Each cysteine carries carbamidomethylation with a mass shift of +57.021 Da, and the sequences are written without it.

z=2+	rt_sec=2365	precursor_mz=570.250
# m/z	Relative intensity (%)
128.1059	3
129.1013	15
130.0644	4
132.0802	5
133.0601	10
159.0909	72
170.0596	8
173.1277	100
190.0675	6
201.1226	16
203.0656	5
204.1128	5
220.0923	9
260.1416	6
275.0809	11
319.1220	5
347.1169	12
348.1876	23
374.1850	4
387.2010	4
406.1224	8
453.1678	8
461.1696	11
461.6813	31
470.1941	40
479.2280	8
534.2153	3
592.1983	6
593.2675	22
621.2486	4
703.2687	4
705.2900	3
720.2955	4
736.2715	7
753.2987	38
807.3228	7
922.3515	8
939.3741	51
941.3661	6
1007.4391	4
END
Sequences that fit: {"SIWCNMKSN": 0.99}
Mods: only the fixed ones
Elemental formula: C47H74N14O15S2
Monoisotopic mass: 1138.4900 Da
Explained intensity: 85%
Species: Homo sapiens
Order not shown by the fragments: S1-I2
Peak identities: a2 (173.1277), imm(W) (159.0909), y7 (939.3741), y7++ (470.1941), y6 (753.2987), y7-NH3++ (461.6813), y3 (348.1876), y5 (593.2675), b2 (201.1226), internal WC (347.1169), internal CN (275.0809), y1 (133.0601), y2 (220.0923), y4 (479.2280), internal CNM (406.1224), y7-NH3 (922.3515), y6-NH3 (736.2715), internal MK (260.1416), internal WCNM (592.1983), y2-NH3 (203.0656), internal WC-CO (319.1220), b3 (387.2010), internal NMK (374.1850), b8 (1007.4391), internal CNMK (534.2153)

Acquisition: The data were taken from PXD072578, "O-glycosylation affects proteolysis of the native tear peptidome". The sample was prepared from Homo sapiens. Conditions of this sample: material: tear fluid; extract: endogenous peptides (10 kDa filtrate). No protease step here; the peptides were measured undigested. Instrument and fragmentation method: Orbitrap Eclipse, HCD.